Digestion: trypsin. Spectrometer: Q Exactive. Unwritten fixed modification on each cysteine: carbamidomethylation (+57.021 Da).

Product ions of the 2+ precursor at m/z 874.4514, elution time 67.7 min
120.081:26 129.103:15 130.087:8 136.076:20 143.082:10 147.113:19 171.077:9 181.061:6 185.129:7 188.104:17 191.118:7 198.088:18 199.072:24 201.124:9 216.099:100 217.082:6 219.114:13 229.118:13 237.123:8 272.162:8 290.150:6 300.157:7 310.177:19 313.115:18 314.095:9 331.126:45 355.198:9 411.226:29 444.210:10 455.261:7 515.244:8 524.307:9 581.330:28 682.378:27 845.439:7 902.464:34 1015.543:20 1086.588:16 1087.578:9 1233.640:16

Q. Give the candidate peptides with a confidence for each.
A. NTDLAFALGYTGLTYK - 99%

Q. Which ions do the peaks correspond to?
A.
ion	m/z
b2	216.099
b3	331.126
y8	902.464
y3	411.226
y5	581.330
y6	682.378
imm. F	120.081
b2-NH3	199.072
imm. Y	136.076
y9	1015.543
y1	147.113
y2	310.177
b3-H2O	313.115
b2-H2O	198.088
a2	188.104
y11	1233.640
y10	1086.588
y1-H2O	129.103
internal DL	229.118
internal AF	219.114
b4	444.210
internal DL-CO	201.124
b3-NH3	314.095
y4	524.307
y1-NH3	130.087
internal TGL	272.162
b5	515.244
internal LA	185.129
internal DLA	300.157
internal AF-CO	191.118
y7	845.439
internal TD	217.082
internal AFA	290.150

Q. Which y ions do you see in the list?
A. y1, y2, y3, y4, y5, y6, y7, y8, y9, y10 and y11.